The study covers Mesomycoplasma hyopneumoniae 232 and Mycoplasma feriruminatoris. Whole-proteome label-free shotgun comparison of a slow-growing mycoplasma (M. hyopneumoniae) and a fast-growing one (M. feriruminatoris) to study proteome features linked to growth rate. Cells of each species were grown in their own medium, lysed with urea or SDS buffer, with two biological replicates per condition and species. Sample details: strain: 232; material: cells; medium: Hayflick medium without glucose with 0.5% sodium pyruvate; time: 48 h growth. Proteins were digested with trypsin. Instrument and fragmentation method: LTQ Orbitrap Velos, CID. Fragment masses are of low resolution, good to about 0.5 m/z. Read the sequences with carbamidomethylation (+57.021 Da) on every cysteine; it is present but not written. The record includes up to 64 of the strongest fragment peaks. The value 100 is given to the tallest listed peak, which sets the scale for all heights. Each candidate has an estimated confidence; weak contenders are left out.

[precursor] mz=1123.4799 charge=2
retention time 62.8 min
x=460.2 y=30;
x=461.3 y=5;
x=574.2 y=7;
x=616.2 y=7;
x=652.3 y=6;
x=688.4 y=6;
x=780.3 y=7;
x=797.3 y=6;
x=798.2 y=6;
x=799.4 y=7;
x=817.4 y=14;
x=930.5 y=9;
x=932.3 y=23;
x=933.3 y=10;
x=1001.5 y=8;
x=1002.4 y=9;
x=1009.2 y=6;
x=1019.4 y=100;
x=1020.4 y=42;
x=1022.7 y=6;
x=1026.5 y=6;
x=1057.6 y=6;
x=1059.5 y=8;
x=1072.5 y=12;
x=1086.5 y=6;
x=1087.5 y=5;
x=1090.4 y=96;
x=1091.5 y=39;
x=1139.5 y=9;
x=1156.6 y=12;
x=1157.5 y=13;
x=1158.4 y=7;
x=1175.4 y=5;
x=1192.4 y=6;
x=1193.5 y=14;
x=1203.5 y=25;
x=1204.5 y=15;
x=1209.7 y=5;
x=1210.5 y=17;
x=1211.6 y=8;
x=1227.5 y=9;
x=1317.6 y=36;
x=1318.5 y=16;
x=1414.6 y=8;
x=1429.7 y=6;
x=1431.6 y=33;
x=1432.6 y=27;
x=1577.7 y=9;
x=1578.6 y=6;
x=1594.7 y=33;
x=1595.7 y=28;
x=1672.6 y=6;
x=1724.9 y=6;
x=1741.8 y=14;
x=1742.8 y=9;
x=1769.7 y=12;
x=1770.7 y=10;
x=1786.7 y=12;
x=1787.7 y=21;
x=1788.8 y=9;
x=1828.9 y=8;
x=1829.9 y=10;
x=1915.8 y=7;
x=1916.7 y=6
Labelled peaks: 460.2 y4 | 574.2 y5 +N | 688.4 y6 +N | 817.4 y7 +E | 932.3 y8 +D | 1019.4 y9 +S | 1090.4 y10 +A | 1203.5 y11 +L | 1317.6 y12 +N | 1431.6 y13 +N | 1594.7 y14 +Y | 1741.8 y15 +F | 1828.9 y16 +S | 1915.8 y17 +S | 652.3 b6 | 1156.6 b10 | 1227.5 b11 +A | 1429.7 b13 +SD | 1672.6 b15 +EN | 1786.7 b16 +N | 799.4 y7-H2O | 1001.5 y9-H2O | 1002.4 y9-NH3 | 1072.5 y10-H2O | 1414.6 y13-NH3 | 1577.7 y14-NH3 | 1057.6 y19-H2O++ | 797.3 b7-H2O | 1026.5 b9-NH3 | 1139.5 b10-NH3 | 1210.5 b11-NH3 | 1769.7 b16-NH3 | 461.3 y4 iso1 | 933.3 y8 iso1 | 1020.4 y9 iso1 | 1091.5 y10 iso1 | 1204.5 y11 iso1 | 1211.6 b11-NH3 iso1 | 1318.5 y12 iso1 | 1432.6 y13 iso1 | 1578.6 y14-NH3 iso1 | 1595.7 y14 iso1 | 1742.8 y15 iso1 | 1770.7 b16-NH3 iso1 | 1829.9 y16 iso1 | 1916.7 y17 iso1
Candidate: NSESSFYNNLASDENNPESK (99%)
Chemical formula: C92H136N26O40
Calculated mass: 2244.9407 Da
Precursor error: +2.0 ppm
Cleavages seen: 14 of 19
Protein match: Membrane lipoprotein (mhp640, Q5ZZR7)
Taxon: Mesomycoplasma hyopneumoniae
Measured neutral mass: 2244.945 Da